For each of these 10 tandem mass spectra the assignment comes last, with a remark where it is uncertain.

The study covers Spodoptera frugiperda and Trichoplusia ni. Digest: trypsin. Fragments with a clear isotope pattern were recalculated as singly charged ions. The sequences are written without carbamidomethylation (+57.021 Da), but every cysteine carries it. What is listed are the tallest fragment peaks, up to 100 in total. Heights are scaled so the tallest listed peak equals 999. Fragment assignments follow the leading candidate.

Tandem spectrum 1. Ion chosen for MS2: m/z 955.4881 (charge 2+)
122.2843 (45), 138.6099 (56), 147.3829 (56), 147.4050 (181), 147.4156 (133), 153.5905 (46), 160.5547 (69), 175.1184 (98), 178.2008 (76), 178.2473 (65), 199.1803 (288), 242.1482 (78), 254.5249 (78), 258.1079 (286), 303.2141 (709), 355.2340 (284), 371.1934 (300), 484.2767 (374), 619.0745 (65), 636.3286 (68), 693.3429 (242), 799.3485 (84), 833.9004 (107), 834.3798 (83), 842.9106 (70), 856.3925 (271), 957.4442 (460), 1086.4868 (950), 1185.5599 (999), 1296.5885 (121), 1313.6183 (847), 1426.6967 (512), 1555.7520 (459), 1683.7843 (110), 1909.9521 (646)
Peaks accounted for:
* 175.1184 = y1
* 303.2141 = y2
* 693.3429 = y6
* 856.3925 = y7
* 957.4442 = y8
* 1086.4868 = y9
* 1185.5599 = y10
* 1313.6183 = y11
* 1426.6967 = y12
* 1555.7520 = y13
* 1683.7843 = y14
* 355.2340 = b3
* 484.2767 = b4
* 1296.5885 = y11-NH3
* 833.9004 = y14-NH3 2+
* 199.1803 = a2
* 242.1482 = int IQ
* 258.1079 = int QE
* 371.1934 = int IQE
Suggested sequence: IIQELQVETYGSMDKR (confidence 99%)
Mods: none
Share of listed intensity explained: 80%
Backbone bonds with an ion: 11 of 15
Neutral mass: 1908.962 Da

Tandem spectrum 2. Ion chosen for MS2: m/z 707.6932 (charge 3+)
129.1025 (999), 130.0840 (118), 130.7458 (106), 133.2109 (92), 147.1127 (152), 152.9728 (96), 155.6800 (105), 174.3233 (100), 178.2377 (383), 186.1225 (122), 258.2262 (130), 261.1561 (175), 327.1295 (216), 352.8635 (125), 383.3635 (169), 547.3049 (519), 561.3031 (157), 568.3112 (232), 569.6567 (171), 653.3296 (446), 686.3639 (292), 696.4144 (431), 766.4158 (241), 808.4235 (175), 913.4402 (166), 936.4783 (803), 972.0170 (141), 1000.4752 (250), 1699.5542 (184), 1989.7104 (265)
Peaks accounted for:
* 147.1127 = y1
* 261.1561 = y2
* 653.3296 = y6
* 766.4158 = y7
* 913.4402 = y8
* 1000.4752 = y9
* 186.1225 = b2
* 568.3112 = b6
* 696.4144 = b7
* 561.3031 = b11 2+
* 129.1025 = y1-H2O
* 130.0840 = y1-NH3
* 936.4783 = y9-CH4SO
* 686.3639 = precursor-CH4SO 3+
* 327.1295 = int PDN
Suggested sequence: KGEGPVKPDNVSM(+15.99)ITSGFNK (confidence 90%)
Mods: oxidation on M13
Share of listed intensity explained: 63%
Backbone bonds with an ion: 9 of 19
Protein's organism: Trichoplusia ni
Neutral mass: 2120.058 Da

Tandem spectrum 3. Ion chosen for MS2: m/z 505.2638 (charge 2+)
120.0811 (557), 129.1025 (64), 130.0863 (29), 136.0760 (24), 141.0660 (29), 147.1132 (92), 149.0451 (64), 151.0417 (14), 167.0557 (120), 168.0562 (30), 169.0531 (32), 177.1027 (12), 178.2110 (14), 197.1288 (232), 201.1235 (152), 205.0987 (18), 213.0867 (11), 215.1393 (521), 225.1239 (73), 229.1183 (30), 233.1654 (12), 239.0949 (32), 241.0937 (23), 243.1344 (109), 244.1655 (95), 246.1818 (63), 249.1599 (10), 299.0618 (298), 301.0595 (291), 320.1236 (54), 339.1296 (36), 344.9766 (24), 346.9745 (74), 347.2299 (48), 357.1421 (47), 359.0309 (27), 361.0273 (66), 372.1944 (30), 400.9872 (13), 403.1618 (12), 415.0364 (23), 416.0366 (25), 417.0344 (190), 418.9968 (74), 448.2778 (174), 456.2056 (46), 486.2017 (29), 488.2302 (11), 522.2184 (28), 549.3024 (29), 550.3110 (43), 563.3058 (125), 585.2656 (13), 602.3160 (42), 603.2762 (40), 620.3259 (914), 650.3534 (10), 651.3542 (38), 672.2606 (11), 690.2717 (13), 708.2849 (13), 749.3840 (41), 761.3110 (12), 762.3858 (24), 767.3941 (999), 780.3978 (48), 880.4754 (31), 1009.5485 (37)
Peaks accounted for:
* 147.1132 = y1
* 246.1818 = y2
* 347.2299 = y3
* 448.2778 = y4
* 563.3058 = y5
* 620.3259 = y6
* 767.3941 = y7
* 880.4754 = y8
* 243.1344 = b2
* 129.1025 = y1-H2O
* 130.0863 = y1-NH3
* 602.3160 = y6-H2O
* 749.3840 = y7-H2O
* 225.1239 = b2-H2O
* 372.1944 = b3-H2O
* 215.1393 = a2
* 177.1027 = int FG-CO
* 201.1235 = int TV
* 205.0987 = int FG
* 320.1236 = int FGD
* 120.0811 = immonium F
Suggested sequence: ELFGDTTVK (confidence 99%)
Mods: none
Share of listed intensity explained: 63%
Backbone bonds with an ion: 8 of 8
Protein's organism: Trichoplusia ni
Neutral mass: 1008.513 Da

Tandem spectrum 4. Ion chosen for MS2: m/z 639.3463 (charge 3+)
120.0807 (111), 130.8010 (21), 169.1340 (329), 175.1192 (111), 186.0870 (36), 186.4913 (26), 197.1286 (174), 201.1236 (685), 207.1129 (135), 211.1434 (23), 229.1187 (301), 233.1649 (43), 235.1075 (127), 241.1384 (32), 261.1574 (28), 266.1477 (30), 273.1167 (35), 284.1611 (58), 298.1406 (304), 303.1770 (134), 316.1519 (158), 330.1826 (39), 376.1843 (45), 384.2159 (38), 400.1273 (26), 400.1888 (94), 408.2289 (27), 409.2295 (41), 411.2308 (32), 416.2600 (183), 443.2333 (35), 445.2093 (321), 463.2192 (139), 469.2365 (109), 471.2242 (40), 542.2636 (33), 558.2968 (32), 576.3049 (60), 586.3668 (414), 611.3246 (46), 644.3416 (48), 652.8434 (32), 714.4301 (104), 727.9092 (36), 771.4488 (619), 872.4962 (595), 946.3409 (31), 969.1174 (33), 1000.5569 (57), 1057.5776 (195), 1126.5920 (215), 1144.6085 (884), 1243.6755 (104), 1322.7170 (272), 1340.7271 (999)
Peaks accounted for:
* 175.1192 = y1
* 303.1770 = y2
* 416.2600 = y3
* 586.3668 = y5
* 714.4301 = y6
* 771.4488 = y7
* 872.4962 = y8
* 1000.5569 = y9
* 1057.5776 = y10
* 1144.6085 = y11
* 1243.6755 = y12
* 1340.7271 = y13
* 229.1187 = b2
* 316.1519 = b3
* 463.2192 = b4
* 576.3049 = b5
* 1126.5920 = y11-H2O
* 1322.7170 = y13-H2O
* 298.1406 = b3-H2O
* 445.2093 = b4-H2O
* 558.2968 = b5-H2O
* 201.1236 = a2
* 169.1340 = int PV-CO
* 186.0870 = int GQ
* 197.1286 = int PV
* 207.1129 = int SF-CO
* 211.1434 = int LP
* 235.1075 = int SF
* 284.1611 = int PVS
* 120.0807 = immonium F
Suggested sequence: DLSFLPVSGQTGQGLLQR (confidence 99%)
Mods: none
Share of listed intensity explained: 89%
Backbone bonds with an ion: 15 of 17
Neutral mass: 1915.017 Da

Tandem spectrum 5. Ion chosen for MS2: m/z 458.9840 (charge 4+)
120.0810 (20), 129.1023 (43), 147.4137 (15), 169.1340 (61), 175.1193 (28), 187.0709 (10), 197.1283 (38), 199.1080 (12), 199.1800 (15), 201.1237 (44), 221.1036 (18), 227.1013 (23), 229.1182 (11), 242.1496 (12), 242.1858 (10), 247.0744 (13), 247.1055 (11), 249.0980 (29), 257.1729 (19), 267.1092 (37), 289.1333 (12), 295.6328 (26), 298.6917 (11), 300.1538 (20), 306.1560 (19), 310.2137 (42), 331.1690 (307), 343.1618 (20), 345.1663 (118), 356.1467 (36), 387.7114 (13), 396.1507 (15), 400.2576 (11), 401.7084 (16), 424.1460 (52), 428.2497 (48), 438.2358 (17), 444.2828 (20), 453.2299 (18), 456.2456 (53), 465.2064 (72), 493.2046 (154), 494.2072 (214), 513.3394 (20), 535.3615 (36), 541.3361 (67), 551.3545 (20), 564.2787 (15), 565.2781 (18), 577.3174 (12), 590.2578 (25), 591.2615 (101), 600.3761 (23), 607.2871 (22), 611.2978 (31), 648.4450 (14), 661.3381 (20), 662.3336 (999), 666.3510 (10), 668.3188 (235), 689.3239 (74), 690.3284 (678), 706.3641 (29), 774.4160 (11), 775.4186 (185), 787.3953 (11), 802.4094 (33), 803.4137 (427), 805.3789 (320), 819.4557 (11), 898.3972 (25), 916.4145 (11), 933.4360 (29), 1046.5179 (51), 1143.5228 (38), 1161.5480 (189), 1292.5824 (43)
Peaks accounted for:
* 175.1193 = y1
* 306.1560 = y2
* 453.2299 = y3
* 611.2978 = y5
* 668.3188 = y6
* 805.3789 = y7
* 933.4360 = y8
* 1046.5179 = y9
* 1161.5480 = y10
* 1292.5824 = y11
* 242.1858 = b2
* 428.2497 = b4
* 541.3361 = b5
* 787.3953 = b7
* 289.1333 = y2-NH3
* 916.4145 = y8-NH3
* 1143.5228 = y10-H2O
* 400.2576 = a4
* 513.3394 = a5
* 300.1538 = int GEL
* 120.0810 = immonium F
Suggested sequence: LKGELMDLQHGSAFMR (confidence 99%)
Mods: none
Share of listed intensity explained: 22%
Backbone bonds with an ion: 12 of 15
Protein's organism: Trichoplusia ni
Neutral mass: 1831.907 Da

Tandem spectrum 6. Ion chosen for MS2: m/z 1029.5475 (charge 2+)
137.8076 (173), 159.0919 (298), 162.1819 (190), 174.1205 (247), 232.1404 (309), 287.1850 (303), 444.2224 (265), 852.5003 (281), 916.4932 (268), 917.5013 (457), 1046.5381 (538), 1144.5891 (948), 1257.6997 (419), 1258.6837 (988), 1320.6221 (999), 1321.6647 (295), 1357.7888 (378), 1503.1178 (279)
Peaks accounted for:
* 232.1404 = y2
* 444.2224 = y4
* 916.4932 = y8
* 1144.5891 = y10
* 1257.6997 = y11
* 159.0919 = immonium W
Suggested sequence: LAWETTVLVEPYVLPDGR (confidence 90%)
Mods: none
Share of listed intensity explained: 33%
Backbone bonds with an ion: 5 of 17
Neutral mass: 2057.080 Da

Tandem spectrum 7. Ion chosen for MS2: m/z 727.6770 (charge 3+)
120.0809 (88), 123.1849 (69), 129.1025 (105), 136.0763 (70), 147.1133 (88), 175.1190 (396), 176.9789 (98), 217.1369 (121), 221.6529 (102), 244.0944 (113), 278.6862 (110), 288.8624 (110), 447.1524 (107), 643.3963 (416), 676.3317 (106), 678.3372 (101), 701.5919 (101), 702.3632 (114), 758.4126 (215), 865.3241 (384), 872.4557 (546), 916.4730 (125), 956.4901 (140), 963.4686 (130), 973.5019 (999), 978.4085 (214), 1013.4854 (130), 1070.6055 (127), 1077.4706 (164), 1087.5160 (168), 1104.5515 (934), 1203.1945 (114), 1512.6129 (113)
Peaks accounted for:
* 175.1190 = y1
* 643.3963 = y6
* 758.4126 = y7
* 872.4557 = y8
* 973.5019 = y9
* 1104.5515 = y10
* 865.3241 = b8
* 978.4085 = b9
* 1077.4706 = b10
* 956.4901 = y9-NH3
* 1087.5160 = y10-NH3
Suggested sequence: M(+15.99)LM(+15.99)DPMGGIVMTNDGNAILR (confidence 30%) or MLM(+15.99)DPM(+15.99)GGIVMTNDGNAILR (confidence 30%) or M(+15.99)LMDPM(+15.99)GGIVMTNDGNAILR (confidence 25%)
The peaks do not settle the modification site.
Neutral mass: 2180.009 Da

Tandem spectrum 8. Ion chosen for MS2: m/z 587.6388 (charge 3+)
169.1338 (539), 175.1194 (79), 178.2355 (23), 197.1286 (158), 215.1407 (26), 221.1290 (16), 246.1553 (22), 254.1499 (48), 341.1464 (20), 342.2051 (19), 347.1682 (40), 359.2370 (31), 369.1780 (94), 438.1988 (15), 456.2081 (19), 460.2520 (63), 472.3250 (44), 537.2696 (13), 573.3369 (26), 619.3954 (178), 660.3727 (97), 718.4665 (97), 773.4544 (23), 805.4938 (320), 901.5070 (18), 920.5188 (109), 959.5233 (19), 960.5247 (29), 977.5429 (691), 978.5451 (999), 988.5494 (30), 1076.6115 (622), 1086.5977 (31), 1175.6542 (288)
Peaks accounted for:
* 175.1194 = y1
* 347.1682 = y3
* 460.2520 = y4
* 573.3369 = y5
* 660.3727 = y6
* 773.4544 = y7
* 901.5070 = y9
* 988.5494 = y10
* 215.1407 = a2
Suggested sequence: EISSQDISGALSLIGDR (confidence 90%)
Mods: none
Share of listed intensity explained: 8%
Backbone bonds with an ion: 8 of 16
Neutral mass: 1759.895 Da

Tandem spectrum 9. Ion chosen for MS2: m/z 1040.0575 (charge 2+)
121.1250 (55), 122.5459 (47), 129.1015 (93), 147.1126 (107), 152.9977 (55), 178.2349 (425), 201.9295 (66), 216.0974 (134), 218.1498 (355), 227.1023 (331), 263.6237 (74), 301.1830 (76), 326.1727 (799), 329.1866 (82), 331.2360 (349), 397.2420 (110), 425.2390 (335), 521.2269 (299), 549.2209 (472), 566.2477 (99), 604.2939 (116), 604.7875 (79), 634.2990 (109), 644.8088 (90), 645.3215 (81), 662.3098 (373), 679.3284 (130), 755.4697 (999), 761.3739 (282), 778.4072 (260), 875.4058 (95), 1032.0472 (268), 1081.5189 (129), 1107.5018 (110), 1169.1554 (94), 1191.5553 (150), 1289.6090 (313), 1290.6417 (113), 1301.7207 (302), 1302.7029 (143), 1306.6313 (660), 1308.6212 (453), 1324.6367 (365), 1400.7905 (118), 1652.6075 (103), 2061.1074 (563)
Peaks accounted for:
* 147.1126 = y1
* 218.1498 = y2
* 331.2360 = y3
* 755.4697 = y7
* 1301.7207 = y12
* 1400.7905 = y13
* 566.2477 = b5
* 679.3284 = b6
* 778.4072 = b7
* 1324.6367 = b12
* 129.1015 = y1-H2O
* 549.2209 = b5-NH3
* 662.3098 = b6-NH3
* 761.3739 = b7-NH3
* 875.4058 = b8-NH3
* 1107.5018 = b10-NH3
* 604.2939 = b11-H2O 2+
* 604.7875 = b11-NH3 2+
* 1306.6313 = b12-H2O
* 227.1023 = int PE
* 326.1727 = int VPE
* 425.2390 = int VPEV
Suggested sequence: QWGGHLVNMTTVPEVVLAK (confidence 90%)
Mods: none
Share of listed intensity explained: 63%
Backbone bonds with an ion: 7 of 18
Neutral mass: 2078.100 Da

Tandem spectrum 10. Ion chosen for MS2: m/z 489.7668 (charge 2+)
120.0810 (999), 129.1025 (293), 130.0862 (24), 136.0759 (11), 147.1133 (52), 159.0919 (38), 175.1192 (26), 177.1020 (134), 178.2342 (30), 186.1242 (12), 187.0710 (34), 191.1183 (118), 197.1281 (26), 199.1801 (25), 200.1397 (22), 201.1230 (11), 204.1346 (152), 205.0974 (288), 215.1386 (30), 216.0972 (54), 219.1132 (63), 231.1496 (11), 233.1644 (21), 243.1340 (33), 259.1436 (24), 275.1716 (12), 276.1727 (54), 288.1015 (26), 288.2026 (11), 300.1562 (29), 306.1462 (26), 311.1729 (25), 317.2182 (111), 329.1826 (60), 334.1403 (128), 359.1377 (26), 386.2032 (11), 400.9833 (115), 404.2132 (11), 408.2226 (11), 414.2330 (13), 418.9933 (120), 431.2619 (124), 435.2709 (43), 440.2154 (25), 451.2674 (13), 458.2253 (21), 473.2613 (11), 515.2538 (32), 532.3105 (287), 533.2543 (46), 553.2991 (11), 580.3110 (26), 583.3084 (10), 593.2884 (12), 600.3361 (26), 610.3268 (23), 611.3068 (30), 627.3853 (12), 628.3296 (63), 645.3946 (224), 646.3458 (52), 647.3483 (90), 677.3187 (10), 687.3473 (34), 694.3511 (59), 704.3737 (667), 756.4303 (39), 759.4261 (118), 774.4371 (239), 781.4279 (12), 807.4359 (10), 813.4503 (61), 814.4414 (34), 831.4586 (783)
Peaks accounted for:
* 147.1133 = y1
* 204.1346 = y2
* 317.2182 = y3
* 431.2619 = y4
* 532.3105 = y5
* 645.3946 = y6
* 774.4371 = y7
* 831.4586 = y8
* 205.0974 = b2
* 334.1403 = b3
* 129.1025 = y1-H2O
* 130.0862 = y1-NH3
* 186.1242 = y2-H2O
* 414.2330 = y4-NH3
* 627.3853 = y6-H2O
* 756.4303 = y7-H2O
* 813.4503 = y8-H2O
* 177.1020 = a2
* 306.1462 = a3
* 187.0710 = int GE
* 197.1281 = int LT-H2O
* 215.1386 = int LT
* 216.0972 = int TN
* 243.1340 = int EL
* 300.1562 = int GEL
* 311.1729 = int LTN-H2O
* 329.1826 = int LTN
* 386.2032 = int TNIG
* 458.2253 = int ELTN
* 120.0810 = immonium F
Suggested sequence: FGELTNIGK (confidence 99%)
Mods: none
Share of listed intensity explained: 66%
Backbone bonds with an ion: 8 of 8
Protein's organism: Trichoplusia ni
Neutral mass: 977.519 Da